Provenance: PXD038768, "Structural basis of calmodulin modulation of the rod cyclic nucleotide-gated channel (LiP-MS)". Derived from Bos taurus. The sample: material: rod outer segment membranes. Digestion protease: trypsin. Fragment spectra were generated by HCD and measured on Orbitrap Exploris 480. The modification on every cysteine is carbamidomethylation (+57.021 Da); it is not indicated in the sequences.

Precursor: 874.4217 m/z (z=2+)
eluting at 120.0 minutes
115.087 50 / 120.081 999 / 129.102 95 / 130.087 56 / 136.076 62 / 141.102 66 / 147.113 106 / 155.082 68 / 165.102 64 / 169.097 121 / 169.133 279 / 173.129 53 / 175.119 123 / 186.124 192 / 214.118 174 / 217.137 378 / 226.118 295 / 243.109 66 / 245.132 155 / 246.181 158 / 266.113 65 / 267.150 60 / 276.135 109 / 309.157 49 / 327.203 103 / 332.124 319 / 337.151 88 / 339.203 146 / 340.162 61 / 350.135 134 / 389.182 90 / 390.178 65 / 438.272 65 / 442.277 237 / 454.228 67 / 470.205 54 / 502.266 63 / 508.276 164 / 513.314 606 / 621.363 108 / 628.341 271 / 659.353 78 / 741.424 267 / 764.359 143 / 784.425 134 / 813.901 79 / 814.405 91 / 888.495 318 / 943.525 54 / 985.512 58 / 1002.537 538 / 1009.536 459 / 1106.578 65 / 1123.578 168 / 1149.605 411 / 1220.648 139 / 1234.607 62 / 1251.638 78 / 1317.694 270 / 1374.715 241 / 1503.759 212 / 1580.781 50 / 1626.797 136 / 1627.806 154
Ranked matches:
  DSFFQNPQYIFDVK, 0.99
Modifications: none | Chemical formula: C83H114N18O24 | Calculated monoisotopic mass: 1746.8253 Da | Explained intensity: 33% | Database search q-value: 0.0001 | Species: Bos taurus
Fragment annotation:
y1	147.113
y2	246.181
y4	508.276
y5	621.363
y6	784.425
y8	1009.536
y9	1123.578
y10	1251.638
b3	350.135
y1-18	129.102
y1-17	130.087
y10-17	1234.607
b3-18	332.124
int(QNP)	340.162
int(PQY)	389.182
int(FQN)	390.178
int(PQYI)	502.266
int(PQYIFD)	764.359
imm F	120.081
imm Y	136.076